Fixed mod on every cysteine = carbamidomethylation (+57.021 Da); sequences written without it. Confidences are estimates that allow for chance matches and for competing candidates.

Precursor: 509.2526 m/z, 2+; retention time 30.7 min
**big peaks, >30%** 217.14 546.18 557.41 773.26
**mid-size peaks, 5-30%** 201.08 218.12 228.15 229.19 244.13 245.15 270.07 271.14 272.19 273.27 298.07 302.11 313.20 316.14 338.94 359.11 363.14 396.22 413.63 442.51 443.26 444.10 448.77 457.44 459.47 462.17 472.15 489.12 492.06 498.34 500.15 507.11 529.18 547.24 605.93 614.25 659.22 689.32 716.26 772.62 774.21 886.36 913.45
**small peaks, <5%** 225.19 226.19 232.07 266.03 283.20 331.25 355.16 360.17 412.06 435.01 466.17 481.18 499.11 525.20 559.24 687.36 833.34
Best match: MLGGIGPCGR
Reliability: secure, 99%
Modifications: only the fixed ones; Precursor error: +1.1 ppm; Backbone bonds with an ion: 7 of 9; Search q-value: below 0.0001; Source protein: Stage 0 sporulation protein YaaT (yaaT, P37541); Protein's organism: Bacillus subtilis; Measured neutral mass: 1016.491 Da; Stretches of unproven order: P7-C8, G9-R10
Ions assigned: y(8) at 773.26 | a(2) at 217.14 | y(5) at 546.18 | y(8) isotope at 774.21 | b(2) at 245.15 | y(9) at 886.36 | y(4) at 489.12 | y(9)^2 or a(5) at 444.10 | y(7) at 716.26 | b(4) at 359.11 | y(6) at 659.22 | precursor-H2O^2 at 500.15 | y(5) isotope at 547.24 | b(3) at 302.11 | y(2) at 232.07

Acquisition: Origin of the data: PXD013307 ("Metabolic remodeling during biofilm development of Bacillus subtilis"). Organism: Bacillus subtilis subsp. subtilis NCIB 3610 = ATCC 6051 = DSM 10. Recorded for this sample: strain: NCIB 3610; material: pellicle biofilm cells; time: 32 h. The digestion used trypsin. Fragmented using HCD. Fragment m/z values are accurate only to about 0.5.